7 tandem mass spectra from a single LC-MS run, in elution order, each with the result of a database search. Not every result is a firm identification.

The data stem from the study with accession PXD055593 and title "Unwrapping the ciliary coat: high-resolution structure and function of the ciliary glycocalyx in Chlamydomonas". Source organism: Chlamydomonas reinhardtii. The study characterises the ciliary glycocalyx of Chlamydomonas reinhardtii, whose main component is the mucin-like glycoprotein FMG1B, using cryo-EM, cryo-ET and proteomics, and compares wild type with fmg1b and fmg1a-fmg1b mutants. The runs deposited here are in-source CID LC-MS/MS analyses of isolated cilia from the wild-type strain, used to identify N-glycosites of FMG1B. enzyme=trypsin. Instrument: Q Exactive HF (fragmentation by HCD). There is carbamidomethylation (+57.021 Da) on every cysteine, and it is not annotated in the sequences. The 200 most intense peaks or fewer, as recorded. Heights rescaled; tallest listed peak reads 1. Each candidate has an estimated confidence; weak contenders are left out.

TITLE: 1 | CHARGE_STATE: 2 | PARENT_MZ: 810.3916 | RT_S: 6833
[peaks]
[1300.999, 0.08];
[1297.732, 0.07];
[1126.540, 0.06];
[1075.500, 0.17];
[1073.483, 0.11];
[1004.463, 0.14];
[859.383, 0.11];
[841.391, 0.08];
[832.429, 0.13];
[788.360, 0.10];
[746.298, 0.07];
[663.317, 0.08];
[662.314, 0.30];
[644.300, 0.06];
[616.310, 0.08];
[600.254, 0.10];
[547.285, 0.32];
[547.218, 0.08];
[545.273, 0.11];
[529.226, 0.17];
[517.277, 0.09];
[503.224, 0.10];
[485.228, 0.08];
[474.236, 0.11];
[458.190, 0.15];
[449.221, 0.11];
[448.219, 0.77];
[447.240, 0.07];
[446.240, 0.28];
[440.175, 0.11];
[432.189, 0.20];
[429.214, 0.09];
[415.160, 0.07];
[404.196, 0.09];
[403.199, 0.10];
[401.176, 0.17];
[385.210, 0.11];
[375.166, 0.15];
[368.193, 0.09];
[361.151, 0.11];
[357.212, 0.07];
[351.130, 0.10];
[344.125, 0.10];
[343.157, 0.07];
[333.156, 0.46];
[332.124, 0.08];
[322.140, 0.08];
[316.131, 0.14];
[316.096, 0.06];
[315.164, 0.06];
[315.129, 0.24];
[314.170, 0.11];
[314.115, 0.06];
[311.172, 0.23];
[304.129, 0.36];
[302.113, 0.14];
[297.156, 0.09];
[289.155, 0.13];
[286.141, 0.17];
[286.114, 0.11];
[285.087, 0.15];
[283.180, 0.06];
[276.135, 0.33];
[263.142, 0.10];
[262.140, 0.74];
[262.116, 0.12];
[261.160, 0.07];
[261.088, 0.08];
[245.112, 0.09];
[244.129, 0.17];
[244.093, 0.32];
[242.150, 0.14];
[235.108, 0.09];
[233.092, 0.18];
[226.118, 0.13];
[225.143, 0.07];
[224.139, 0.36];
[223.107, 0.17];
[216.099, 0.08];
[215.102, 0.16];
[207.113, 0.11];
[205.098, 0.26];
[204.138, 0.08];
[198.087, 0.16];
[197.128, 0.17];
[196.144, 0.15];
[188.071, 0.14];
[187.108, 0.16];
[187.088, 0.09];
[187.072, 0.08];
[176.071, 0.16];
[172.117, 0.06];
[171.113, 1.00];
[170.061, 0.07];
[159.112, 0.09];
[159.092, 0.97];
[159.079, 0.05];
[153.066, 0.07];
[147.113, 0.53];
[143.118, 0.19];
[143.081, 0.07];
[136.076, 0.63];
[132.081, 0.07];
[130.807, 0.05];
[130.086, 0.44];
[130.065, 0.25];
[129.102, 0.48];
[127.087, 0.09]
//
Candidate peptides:
#1 LGAS(-h2o)YAAGDAVDVWDK (confidence 0.85)
Theoretical neutral mass: 1618.7627 Da
Precursor error: +3.6 ppm
Matched intensity: 66%
Ions assigned:
y1	147.113
y2	262.140
y3	448.219
y4	547.285
y5	662.314
y7	832.429
y9	1004.463
y10	1075.500
b2	171.113
b3	242.150
b4	311.172
b5	474.236
b6	545.273
b7	616.310
b9	788.360
b12	1073.483
y1-H2O	129.102
y1-NH3	130.086
y2-H2O	244.129
y2-NH3	245.112
y5-H2O	644.300
b3-H2O	224.139
b10-H2O	841.391
a2	143.118
a5	446.240
a6	517.277
int AA	143.081
int DA	187.072
int VD-CO	187.108
int GAS(-h2o)	198.087
int S(-h2o)Y-CO	205.098
int YA-CO	207.113
int VD	215.102
int S(-h2o)Y	233.092
int YA	235.108
int AGD	244.093
int DAV	286.141
int WD	302.113
int AS(-h2o)Y	304.129
int VDV	314.170
int AAGD	315.129
int GAS(-h2o)Y	361.151
int AS(-h2o)YA	375.166
int AVDV	385.210
Y immonium	136.076
W immonium	159.092
b2 13C	172.117
b3-H2O 13C	225.143
y2 13C	263.142
a5 13C	447.240
y3 13C	449.221
y5 13C	663.317

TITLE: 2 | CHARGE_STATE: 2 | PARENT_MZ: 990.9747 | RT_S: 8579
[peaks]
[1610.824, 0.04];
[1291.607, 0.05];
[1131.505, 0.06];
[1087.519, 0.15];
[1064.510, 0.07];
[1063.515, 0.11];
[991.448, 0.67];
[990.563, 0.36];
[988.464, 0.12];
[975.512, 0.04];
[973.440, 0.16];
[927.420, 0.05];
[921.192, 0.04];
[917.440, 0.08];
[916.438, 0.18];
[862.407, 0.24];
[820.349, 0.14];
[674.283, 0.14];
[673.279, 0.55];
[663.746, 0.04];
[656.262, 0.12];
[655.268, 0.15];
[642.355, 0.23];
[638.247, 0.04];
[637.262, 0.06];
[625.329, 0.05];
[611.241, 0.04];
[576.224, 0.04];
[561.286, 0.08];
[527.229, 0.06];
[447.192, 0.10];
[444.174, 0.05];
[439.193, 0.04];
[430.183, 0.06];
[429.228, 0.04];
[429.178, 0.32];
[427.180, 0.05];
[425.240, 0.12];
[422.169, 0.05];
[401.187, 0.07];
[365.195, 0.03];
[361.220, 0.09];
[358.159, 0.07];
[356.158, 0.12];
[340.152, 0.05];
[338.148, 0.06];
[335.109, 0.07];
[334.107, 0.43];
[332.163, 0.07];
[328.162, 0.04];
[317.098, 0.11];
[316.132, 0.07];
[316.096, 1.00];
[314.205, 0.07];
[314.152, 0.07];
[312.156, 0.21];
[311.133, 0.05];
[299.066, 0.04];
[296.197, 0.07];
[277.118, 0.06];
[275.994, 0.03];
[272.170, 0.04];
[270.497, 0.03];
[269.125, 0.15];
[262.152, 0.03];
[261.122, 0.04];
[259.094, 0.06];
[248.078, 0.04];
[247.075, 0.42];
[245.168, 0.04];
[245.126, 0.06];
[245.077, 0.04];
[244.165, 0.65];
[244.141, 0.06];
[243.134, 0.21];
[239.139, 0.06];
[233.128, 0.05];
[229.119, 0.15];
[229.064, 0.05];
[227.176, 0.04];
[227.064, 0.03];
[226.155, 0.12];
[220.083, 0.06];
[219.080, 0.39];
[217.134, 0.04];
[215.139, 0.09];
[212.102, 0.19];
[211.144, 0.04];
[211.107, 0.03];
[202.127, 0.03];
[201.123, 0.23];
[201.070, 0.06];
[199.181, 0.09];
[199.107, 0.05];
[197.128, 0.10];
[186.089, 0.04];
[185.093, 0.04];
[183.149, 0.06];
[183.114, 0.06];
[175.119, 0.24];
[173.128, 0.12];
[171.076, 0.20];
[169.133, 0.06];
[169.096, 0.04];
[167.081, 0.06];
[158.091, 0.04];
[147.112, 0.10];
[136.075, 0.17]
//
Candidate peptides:
#1 DMSLIEVEFPNGSTTDPK via the M+1 peak (confidence 0.99)
Theoretical neutral mass: 1978.9194 Da
Matched intensity: 40%
Ions assigned:
y1	147.112
y2	244.165
y5	561.286
y9	916.438
y10	1063.515
y12	1291.607
b2	247.075
b3	334.107
b4	447.192
y2-H2O	226.155
b2-H2O	229.064
b3-H2O	316.096
b4-H2O	429.178
a2	219.080
int PNG	269.125
int SLI-H2O	296.197
int MSL-H2O	314.152
int SLI	314.205
int MSL	332.163
int EVE-H2O	340.152
int PNGS	356.158
int EVE	358.159
a2 13C	220.083
y2 13C	245.168
b2 13C	248.078
b3-H2O 13C	317.098
b3 13C	335.109
b4-H2O 13C	430.183
y9 13C	917.440
y10 13C	1064.510

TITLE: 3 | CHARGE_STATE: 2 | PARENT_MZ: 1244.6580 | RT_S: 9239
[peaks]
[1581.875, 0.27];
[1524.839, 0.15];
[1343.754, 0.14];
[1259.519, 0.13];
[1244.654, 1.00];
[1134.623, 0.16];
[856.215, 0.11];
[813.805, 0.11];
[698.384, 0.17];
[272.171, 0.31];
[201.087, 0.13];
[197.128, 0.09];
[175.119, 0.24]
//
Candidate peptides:
#1 AEWAAALEGPM(ox)PLPAPAVPVTEPR via the M+2 peak (confidence 0.55)
Ions assigned:
y1	175.119
y2	272.171
y6	698.384
y13	1343.754
b2	201.087
int VP	197.128

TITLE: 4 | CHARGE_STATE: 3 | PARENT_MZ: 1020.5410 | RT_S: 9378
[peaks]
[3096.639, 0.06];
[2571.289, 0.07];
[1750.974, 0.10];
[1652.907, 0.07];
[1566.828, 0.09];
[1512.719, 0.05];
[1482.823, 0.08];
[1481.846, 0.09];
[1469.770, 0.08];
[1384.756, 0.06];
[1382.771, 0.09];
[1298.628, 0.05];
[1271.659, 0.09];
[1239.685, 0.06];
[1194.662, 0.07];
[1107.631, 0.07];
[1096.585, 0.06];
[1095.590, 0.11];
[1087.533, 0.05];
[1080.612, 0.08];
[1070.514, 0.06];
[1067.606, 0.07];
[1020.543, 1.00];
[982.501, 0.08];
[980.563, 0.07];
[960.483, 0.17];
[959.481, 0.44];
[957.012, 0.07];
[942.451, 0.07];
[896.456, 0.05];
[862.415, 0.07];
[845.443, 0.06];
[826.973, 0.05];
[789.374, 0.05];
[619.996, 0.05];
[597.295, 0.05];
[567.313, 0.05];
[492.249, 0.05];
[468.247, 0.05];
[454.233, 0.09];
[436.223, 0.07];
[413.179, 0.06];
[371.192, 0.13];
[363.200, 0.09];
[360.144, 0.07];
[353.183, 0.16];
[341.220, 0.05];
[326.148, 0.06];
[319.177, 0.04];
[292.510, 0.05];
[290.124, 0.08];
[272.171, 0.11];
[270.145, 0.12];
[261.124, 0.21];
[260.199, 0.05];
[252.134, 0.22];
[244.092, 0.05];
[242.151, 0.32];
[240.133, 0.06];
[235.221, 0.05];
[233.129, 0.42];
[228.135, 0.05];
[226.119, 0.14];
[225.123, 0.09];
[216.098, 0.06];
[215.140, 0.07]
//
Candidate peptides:
#1 LQVTEESVTGMKEELIALQPQLEESTR via the M+1 peak (confidence 0.90)
Theoretical neutral mass: 3057.5540 Da
Matched intensity: 30%
Ions assigned:
y3	363.200
y4	492.249
y7	862.415
y8	959.481
y9	1087.533
y11	1271.659
y12	1384.756
y26^3	982.501
b2	242.151
b3	341.220
y8-NH3	942.451
y9-NH3	1070.514
b2-NH3	225.123
int QLE-H2O	353.183
int TEE	360.144
int QLE	371.192
int PQLE	468.247
y8 13C	960.483

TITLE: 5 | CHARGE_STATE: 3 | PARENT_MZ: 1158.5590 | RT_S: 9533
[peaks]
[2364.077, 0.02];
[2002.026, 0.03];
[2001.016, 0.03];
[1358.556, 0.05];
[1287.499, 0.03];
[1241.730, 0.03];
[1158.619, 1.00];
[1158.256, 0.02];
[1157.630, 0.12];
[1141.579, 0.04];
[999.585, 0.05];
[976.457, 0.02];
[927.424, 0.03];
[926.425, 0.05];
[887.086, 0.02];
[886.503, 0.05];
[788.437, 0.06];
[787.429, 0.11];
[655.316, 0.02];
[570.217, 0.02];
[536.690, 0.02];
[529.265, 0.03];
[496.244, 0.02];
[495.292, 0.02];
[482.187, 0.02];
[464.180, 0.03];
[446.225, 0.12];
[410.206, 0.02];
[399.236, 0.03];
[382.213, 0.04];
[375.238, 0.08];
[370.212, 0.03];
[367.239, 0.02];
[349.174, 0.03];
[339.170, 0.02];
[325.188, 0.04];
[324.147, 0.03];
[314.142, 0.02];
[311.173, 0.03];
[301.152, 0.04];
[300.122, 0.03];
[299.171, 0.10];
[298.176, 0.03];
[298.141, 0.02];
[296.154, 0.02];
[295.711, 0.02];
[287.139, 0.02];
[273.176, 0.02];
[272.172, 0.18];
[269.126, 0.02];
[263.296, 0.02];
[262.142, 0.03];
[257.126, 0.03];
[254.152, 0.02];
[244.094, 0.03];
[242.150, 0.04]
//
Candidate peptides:
#1 HWMDSGSGESAAAAIPESANFNEIIVPTVDTVR via the M+2 peak (confidence 0.65)
#2 HWMDSGSGESAAAAIPESANFN(deam)EIIVPTVDTVR via the M+1 peak (confidence 0.15)
#3 HWMDSGSGESAAAAIPESAN(deam)FNEIIVPTVDTVR via the M+1 peak (confidence 0.10)
Ions assigned (top candidate):
y3	375.238
y7	787.429
y8	886.503
y9	999.585
y11	1241.730
y18	2001.016
b2	324.147
b4	570.217
b13	1287.499
b14	1358.556
a2	296.154
int VPT	298.176
int SAAA	301.152
y7 13C	788.437
y18 13C	2002.026

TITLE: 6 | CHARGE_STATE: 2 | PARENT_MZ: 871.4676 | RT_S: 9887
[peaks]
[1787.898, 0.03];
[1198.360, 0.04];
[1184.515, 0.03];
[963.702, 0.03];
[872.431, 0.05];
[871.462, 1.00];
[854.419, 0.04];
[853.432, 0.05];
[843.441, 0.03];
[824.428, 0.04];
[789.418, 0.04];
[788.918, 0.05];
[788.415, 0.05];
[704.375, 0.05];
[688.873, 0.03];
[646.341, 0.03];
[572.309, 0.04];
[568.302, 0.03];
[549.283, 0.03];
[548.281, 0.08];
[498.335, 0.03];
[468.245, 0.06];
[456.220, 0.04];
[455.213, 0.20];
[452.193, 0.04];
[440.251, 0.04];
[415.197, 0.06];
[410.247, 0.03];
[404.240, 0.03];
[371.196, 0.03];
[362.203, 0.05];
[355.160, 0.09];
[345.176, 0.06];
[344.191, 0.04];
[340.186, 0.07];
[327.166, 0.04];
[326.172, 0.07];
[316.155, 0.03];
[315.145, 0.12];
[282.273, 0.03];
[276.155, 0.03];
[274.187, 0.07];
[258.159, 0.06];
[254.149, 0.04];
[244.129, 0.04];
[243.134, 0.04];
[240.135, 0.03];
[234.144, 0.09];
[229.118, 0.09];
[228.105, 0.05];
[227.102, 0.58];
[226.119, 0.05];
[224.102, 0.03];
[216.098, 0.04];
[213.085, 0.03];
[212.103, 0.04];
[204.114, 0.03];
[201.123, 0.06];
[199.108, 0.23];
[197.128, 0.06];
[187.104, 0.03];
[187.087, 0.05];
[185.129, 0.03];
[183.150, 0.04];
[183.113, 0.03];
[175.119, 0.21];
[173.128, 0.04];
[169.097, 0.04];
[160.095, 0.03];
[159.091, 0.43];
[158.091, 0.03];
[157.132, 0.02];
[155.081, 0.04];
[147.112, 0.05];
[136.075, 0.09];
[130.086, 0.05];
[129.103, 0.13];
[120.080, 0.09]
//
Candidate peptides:
#1 GAPEIDLLEVGVWQSK via the M+1 peak (confidence 0.99)
Theoretical neutral mass: 1739.9094 Da
Matched intensity: 28%
Ions assigned:
y1	147.112
y2	234.144
y3	362.203
y4	548.281
y6	704.375
b3	226.119
b4	355.160
b5	468.245
y1-H2O	129.103
y1-NH3	130.086
y3-H2O	344.191
y3-NH3	345.176
a4	327.166
a5	440.251
int PEI	340.186
int PEID	455.213
W immonium	159.091
W immonium 13C	160.095
int PEID 13C	456.220
y4 13C	549.283

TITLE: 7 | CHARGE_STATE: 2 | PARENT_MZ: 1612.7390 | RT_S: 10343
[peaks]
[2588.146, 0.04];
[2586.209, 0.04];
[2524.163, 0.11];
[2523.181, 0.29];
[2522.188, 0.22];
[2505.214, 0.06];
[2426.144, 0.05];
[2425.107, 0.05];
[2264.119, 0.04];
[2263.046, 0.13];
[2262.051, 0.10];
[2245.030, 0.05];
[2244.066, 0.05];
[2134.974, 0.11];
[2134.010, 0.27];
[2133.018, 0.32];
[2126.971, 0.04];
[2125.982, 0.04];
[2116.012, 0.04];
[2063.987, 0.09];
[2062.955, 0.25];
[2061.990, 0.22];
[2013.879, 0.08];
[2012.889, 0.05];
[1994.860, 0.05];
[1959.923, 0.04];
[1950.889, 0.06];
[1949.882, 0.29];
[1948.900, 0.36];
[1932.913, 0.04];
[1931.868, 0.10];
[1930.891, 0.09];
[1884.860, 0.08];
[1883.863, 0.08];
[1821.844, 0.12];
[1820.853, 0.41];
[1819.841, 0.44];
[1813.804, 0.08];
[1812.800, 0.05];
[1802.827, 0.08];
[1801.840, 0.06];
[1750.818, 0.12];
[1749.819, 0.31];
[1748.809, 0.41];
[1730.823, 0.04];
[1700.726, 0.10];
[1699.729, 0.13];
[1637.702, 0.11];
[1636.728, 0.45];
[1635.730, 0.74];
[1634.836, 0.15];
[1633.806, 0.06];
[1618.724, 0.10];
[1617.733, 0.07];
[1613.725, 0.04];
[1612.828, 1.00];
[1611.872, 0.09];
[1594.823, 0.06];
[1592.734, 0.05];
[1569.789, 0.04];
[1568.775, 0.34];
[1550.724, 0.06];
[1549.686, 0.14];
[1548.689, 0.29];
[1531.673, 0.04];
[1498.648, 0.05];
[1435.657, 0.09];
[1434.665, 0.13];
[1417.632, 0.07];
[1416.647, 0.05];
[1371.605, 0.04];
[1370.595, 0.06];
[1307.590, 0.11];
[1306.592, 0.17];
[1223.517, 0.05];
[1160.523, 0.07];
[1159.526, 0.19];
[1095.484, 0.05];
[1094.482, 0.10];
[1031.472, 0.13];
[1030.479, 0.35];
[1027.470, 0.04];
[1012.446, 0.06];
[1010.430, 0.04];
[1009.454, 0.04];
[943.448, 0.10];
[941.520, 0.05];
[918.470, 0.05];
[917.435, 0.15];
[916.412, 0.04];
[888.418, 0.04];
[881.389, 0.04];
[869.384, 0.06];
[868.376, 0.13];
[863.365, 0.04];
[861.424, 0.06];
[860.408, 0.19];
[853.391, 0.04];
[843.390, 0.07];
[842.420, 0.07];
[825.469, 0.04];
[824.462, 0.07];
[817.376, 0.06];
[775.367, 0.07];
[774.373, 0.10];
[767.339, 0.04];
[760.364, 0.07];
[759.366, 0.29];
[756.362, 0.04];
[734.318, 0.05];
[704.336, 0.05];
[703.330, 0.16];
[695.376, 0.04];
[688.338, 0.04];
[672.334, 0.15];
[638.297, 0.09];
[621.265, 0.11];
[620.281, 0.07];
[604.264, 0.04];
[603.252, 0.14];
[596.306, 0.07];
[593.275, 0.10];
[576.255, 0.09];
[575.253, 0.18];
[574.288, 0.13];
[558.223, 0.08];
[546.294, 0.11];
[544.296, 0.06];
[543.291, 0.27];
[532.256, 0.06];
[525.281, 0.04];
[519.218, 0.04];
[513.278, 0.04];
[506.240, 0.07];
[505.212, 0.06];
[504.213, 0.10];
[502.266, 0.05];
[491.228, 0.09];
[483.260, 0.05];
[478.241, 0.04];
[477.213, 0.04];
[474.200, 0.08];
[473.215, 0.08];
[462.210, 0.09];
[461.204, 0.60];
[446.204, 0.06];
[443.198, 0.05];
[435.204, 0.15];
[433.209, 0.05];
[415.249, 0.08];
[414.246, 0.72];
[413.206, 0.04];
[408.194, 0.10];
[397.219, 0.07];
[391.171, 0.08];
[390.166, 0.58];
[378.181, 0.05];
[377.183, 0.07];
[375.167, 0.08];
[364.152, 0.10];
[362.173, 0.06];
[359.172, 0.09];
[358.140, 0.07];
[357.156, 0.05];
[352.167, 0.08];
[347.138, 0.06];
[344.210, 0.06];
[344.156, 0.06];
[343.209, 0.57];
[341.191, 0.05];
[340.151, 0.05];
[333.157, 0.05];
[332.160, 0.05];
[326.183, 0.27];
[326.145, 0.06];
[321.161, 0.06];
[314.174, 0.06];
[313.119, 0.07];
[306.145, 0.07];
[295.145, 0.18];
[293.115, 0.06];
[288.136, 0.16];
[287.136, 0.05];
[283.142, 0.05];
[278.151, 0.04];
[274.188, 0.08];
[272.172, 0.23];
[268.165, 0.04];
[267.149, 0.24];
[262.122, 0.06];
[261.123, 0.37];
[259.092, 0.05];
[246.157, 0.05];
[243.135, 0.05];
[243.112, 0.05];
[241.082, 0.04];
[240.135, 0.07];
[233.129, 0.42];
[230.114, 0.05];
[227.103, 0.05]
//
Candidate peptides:
#1 FFGTANPYEALEALSNQFESM(ox)TSEEAPAR via the M+1 peak (confidence 0.90)
Theoretical neutral mass: 3222.4452 Da
Matched intensity: 59%
Ions assigned:
y2	246.157
y3	343.209
y4	414.246
y5	543.291
y6	672.334
y7	759.366
y8	860.408
y10	1094.482
y11	1223.517
y12	1370.595
y13	1498.648
y15	1699.729
y16	1812.800
y17	1883.863
y18	2012.889
y19	2125.982
b2	295.145
b3	352.167
b6	638.297
y3-NH3	326.183
y4-NH3	397.219
y5-H2O	525.281
y8-NH3	843.390
y9-CH4SO	943.448
y10-CH4SO	1030.479
y11-CH4SO	1159.526
y12-CH4SO	1306.592
y14-CH4SO	1548.689
y15-CH4SO	1635.730
y16-CH4SO	1748.809
y17-CH4SO	1819.841
y18-CH4SO	1948.900
y19-CH4SO	2061.990
y20-CH4SO	2133.018
y21-CH4SO	2262.051
y23-CH4SO	2522.188
b4-H2O	435.204
b5-H2O	506.240
b6-H2O	620.281
b6-NH3	621.265
b8-NH3	881.389
b9-H2O	1009.454
b9-NH3	1010.430
a2	267.149
int GTA	230.114
int APA	240.135
int ANP	283.142
int TAN	287.136
int FGT-H2O	288.136
int FGT	306.145
int EAL	314.174
int GTAN	344.156
int YEA	364.152
int NPY	375.167
int FGTA	377.183
int PYE	390.166
int ANPY	446.204
int PYEA	461.204
int SNQF	477.213
int NPYE	504.213
int NQFE	519.218
int PYEAL	574.288
int PYEALE	703.330
y3 13C	344.210
int PYE 13C	391.171
y4 13C	415.249
int PYEA 13C	462.210
int NPYE 13C	505.212
y5 13C	544.296
int PYEALE 13C	704.336
y7 13C	760.364
y10 13C	1095.484
y11-CH4SO 13C	1160.523
y12-CH4SO 13C	1307.590
y12 13C	1371.605
y14-CH4SO 13C	1549.686
y15-CH4SO 13C	1636.728
y15 13C	1700.726
y16-CH4SO 13C	1749.819
y16-CH4SO 13C2	1750.818
y16 13C	1813.804
y17-CH4SO 13C	1820.853
y17-CH4SO 13C2	1821.844
y17 13C	1884.860
y18 13C	2013.879
y19 13C	2126.971
y20-CH4SO 13C	2134.010
y21-CH4SO 13C	2263.046
y23-CH4SO 13C	2523.181